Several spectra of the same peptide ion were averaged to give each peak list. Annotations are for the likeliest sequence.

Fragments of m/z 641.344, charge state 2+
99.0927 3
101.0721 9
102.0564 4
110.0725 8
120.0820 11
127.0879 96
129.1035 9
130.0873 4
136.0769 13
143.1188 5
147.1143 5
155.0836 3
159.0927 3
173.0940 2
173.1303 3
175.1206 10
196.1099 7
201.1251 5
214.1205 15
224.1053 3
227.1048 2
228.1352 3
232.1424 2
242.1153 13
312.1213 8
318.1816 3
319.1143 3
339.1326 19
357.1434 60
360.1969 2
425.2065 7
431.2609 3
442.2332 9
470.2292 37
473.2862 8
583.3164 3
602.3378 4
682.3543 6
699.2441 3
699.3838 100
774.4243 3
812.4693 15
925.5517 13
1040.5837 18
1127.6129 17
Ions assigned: 175.1206 y1, 232.1424 y2, 473.2862 y4, 699.3838 y6, 812.4693 y7, 925.5517 y8, 1040.5837 y9, 1127.6129 y10, 155.0836 b1, 242.1153 b2, 357.1434 b3, 470.2292 b4, 583.3164 b5, 682.3543 y6-NH3, 224.1053 b2-H2O, 339.1326 b3-H2O, 127.0879 a1, 214.1205 a2, 442.2332 a4, 227.1048 internal PE, 101.0721 imm. Q, 102.0564 imm. E
Peptide: (cam)-PSDLIPELQGR (confidence 0.99)
Theoretical neutral mass: 1280.6725 Da | Protein: ATP-dependent protease ATPase subunit HslU (hslU, P0A6H5) | Order not shown by the fragments: P6-E7, L8-Q9

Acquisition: The material is from Escherichia coli. Fragmentation was carried out by HCD.